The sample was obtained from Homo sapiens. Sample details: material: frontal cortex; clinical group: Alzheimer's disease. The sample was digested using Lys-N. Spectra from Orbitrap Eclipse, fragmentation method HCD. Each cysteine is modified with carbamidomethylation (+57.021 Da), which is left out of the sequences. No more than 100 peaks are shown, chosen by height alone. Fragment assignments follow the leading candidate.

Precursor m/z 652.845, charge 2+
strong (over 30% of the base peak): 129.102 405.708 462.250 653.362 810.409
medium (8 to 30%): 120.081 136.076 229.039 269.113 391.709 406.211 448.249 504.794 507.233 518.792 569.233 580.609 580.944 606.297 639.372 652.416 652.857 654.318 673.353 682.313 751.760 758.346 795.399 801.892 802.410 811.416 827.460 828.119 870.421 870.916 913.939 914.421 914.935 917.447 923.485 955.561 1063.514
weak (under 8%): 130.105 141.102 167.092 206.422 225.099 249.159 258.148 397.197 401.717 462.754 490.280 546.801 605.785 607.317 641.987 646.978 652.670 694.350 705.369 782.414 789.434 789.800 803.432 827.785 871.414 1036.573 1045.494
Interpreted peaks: 269.113 -> y(2) +YS | 673.353 -> b(7) | 810.409 -> b(8) +H | 405.708 -> b(8)^2+ | 923.485 -> b(9) +I | 462.250 -> b(9)^2+ | 1036.573 -> b(10) +L | 518.792 -> b(10)^2+ | 1045.494 -> y(10)-H2O | 397.197 -> b(8)-NH3^2+ | 782.414 -> a(8) | 136.076 -> imm. Y | 406.211 -> b(8)^2+ isotope | 462.754 -> b(9)^2+ isotope | 811.416 -> b(8) isotope
Best match: KITDSAGHILYS, probability 90%
Formula: C58H93N15O19
Intensity explained: 29%
Cleavages seen: 4 of 11
Taxon: Homo sapiens
Observed mass: 1303.675 Da
Order taken from the database: K1-G7, Y11-S12